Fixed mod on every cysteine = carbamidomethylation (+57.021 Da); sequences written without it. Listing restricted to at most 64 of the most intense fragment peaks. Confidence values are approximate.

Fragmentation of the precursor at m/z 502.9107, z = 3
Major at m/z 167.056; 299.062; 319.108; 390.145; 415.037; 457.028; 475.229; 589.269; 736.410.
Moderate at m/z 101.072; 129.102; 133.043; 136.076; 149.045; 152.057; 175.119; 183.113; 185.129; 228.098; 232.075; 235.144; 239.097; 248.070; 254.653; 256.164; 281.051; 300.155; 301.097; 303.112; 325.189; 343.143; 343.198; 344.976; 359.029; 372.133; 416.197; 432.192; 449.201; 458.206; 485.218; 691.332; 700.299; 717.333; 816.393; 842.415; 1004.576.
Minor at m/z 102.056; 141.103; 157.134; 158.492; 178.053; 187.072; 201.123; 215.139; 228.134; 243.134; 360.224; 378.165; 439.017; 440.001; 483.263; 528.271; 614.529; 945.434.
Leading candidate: VYDALEVQNGNER
Match confidence: confident
PTMs: none | Chemical formula: C63H99N19O24 | Mass error: -0.5 ppm | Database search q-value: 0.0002 | From protein: ATP synthase subunit beta (atpD, P0ABB6) | Residues: 26-38 | Species: Escherichia coli | Precursor neutral mass: 1505.710 Da | Order taken from the database: V1-D3, G10-E12
Matched peaks:
175.119 y1
475.229 y4
589.269 y5
717.333 y6
816.393 y7
945.434 y8
378.165 b3
449.201 b4
691.332 b6
458.206 y4-NH3
700.299 y6-NH3
235.144 a2
300.155 int DAL
101.072 imm Q
102.056 imm E
136.076 imm Y

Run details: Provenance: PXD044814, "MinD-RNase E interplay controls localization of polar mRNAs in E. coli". Source species: Escherichia coli. Sample conditions: strain: chi1488 (minicell-producing); material: minicells (cell poles); extract: anti-GFP pull-down of MS2-GFP-bound RNA, on-bead tryptic digest. Cleavage enzyme: trypsin. MS used: Q Exactive Plus. Fragment peaks have been charge-reduced to 1+ wherever their charge could be determined.